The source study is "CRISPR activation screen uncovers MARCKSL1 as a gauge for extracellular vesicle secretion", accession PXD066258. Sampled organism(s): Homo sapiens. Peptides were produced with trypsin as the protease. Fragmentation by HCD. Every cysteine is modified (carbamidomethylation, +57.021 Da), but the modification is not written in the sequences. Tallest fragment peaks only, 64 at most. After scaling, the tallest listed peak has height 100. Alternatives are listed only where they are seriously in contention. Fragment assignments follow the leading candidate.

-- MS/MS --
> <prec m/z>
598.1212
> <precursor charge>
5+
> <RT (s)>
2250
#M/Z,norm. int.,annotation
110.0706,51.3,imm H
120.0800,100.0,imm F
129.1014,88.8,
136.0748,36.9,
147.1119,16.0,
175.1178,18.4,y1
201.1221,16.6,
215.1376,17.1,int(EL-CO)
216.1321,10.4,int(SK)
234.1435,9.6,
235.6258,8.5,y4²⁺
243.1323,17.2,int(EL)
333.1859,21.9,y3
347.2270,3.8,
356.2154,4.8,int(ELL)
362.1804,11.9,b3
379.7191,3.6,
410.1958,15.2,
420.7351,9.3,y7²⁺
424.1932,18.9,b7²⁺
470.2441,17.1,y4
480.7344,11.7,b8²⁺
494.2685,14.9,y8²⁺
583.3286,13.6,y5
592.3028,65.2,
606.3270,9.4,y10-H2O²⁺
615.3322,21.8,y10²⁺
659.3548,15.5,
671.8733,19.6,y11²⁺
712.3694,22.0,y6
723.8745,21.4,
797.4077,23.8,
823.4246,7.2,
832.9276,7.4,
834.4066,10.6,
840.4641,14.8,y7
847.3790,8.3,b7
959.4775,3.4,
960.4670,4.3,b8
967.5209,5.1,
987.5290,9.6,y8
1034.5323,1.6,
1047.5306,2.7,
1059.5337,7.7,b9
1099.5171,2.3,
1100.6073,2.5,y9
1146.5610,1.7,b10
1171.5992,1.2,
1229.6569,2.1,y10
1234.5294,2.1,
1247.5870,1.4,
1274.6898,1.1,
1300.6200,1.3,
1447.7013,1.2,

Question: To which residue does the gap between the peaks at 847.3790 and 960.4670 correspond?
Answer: Gap 113.0880: leucine or isoleucine (L/I), residue mass 113.0841.

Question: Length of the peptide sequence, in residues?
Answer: It has 25 residues.

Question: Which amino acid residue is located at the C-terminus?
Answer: It is arginine (R).

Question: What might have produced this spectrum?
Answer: {"(pyro)-QIHNFSHLVSKQELLELFKELHTGR": "very strong, 99%"}

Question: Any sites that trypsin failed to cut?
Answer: The enzyme failed to cut after K11 and K19, giving a count of 2.

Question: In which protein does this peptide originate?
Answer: Large subunit GTPase 1 homolog (LSG1, Q9H089), residues 356 to 380.